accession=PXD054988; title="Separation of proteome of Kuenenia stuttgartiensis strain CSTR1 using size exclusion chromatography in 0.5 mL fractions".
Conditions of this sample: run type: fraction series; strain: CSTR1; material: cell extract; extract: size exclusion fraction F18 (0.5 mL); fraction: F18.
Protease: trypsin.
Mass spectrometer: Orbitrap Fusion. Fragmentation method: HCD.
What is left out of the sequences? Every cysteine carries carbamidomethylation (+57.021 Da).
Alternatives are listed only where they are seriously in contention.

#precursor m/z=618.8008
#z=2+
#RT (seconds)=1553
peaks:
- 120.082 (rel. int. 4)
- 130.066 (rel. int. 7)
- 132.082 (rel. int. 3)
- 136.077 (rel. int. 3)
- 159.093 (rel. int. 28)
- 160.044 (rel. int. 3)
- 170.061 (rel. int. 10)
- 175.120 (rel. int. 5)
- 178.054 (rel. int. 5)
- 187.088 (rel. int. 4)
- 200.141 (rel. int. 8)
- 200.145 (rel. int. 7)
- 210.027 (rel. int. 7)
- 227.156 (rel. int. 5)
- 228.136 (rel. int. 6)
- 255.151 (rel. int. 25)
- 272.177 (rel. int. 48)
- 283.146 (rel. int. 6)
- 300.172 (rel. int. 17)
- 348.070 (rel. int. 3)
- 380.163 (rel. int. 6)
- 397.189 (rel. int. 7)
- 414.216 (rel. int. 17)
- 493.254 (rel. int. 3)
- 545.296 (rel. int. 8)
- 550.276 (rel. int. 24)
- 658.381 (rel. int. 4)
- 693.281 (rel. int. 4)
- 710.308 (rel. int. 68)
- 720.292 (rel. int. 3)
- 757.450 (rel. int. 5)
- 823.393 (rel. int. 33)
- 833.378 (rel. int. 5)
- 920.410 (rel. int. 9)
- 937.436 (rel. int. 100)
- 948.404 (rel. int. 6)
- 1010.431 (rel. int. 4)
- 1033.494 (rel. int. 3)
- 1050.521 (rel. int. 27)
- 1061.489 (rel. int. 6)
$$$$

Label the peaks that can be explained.
937.44: y(8)
710.31: y(6)
272.18: a(2)
823.39: y(7)
159.09: Imm-W
1050.52: y(9)
550.28: y(5)
414.22: b(3)
300.17: b(2)
920.41: y(8)-NH3
200.14: internal LN-CO
397.19: b(3)-NH3
228.14: internal LN
175.12: y(1)
693.28: y(6)-NH3
120.08: Imm-F
1033.49: y(9)-NH3
493.25: y(4)

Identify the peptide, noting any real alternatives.
WLNICGGNFR 99%